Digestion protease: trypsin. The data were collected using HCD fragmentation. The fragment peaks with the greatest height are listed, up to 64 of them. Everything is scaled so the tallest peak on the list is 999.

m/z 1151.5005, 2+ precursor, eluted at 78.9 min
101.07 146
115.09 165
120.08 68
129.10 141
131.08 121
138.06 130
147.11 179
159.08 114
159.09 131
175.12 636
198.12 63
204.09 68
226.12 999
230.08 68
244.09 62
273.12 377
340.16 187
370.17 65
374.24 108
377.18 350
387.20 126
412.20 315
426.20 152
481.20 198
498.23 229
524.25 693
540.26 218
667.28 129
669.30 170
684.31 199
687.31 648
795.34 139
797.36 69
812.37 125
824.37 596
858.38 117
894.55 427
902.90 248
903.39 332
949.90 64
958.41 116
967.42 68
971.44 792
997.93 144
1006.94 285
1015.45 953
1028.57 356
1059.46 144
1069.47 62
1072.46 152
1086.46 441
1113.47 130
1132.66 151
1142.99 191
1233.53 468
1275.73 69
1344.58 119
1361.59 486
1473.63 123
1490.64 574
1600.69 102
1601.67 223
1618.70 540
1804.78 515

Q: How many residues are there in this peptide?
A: It contains 18 residues.

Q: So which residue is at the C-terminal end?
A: The residue is arginine (R).

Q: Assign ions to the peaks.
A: immonium Q at 101.07; immonium F at 120.08; a2 at 131.08; b2 at 159.08; immonium W at 159.09; y1 at 175.12; internal PQ-CO at 198.12; internal PQ at 226.12; b3 at 273.12; internal NPQ at 340.16; b4 at 370.17; y3 at 377.18; internal PQW at 412.20; b5-NH3 at 481.20; b5 at 498.23; y4 at 524.25; internal PQWQ at 540.26; b6-NH3 at 667.28; y5-H2O at 669.30; b6 at 684.31; y5 at 687.31; b7-NH3 at 795.34; internal PQWQEQ at 797.36; b7 at 812.37; y6 at 824.37; y13^2 at 902.90; y13^2 M+1 at 903.39; y14-NH3^2 at 958.41; y7 at 971.44; b16-H2O^2 at 997.93; b16^2 at 1006.94; y15^2 at 1015.45; b9 at 1069.47; y16^2 at 1072.46; y8 at 1086.46; parent-NH3^2 at 1142.99; y9 at 1233.53; y10 at 1361.59; y11 at 1490.64; y12-H2O at 1600.69; y12-NH3 at 1601.67; y12 at 1618.70; y13 at 1804.78

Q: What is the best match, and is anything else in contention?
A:
  SANPQWQEQFDFHYFSDR | very high